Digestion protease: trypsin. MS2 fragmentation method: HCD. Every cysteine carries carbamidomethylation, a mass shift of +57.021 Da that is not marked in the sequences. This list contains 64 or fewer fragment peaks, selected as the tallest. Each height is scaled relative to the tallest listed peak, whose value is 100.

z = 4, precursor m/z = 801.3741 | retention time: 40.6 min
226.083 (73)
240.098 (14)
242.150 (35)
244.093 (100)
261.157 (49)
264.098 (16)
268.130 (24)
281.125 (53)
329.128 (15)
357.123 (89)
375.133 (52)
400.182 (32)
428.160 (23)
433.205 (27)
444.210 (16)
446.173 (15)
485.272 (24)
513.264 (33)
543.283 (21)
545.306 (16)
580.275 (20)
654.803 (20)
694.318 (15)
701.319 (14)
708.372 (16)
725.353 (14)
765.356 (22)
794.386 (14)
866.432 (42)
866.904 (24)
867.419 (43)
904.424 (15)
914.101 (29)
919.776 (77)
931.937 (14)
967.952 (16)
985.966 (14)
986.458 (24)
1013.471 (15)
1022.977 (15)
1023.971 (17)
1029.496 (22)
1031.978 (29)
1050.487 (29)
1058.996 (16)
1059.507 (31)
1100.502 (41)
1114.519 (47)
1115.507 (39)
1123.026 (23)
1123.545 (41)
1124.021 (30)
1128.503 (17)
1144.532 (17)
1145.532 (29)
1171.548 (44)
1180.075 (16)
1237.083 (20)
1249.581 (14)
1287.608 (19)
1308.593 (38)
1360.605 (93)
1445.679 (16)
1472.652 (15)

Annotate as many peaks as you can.
mz,ion
226.083,b2-H2O
242.150,int IQ
244.093,b2
261.157,y2
357.123,b3-H2O
375.133,b3
400.182,int PSTN
428.160,b4-H2O
433.205,y4
446.173,b4
513.264,int PSTNI
580.275,y5
654.803,y12++
694.318,y6
765.356,y7
866.904,y16++
919.776,y25+++
985.966,y18-H2O++
986.458,y18-NH3++
1013.471,y9
1050.487,y19-NH3++
1058.996,y19++
1059.507,y19++ iso1
1100.502,y10
1114.519,y20-NH3++
1123.026,y20++
1171.548,y11
1308.593,y12

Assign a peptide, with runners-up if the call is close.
{"ENMAPSTNIQQQQSSLHHASTFANFGDNK": "99%"}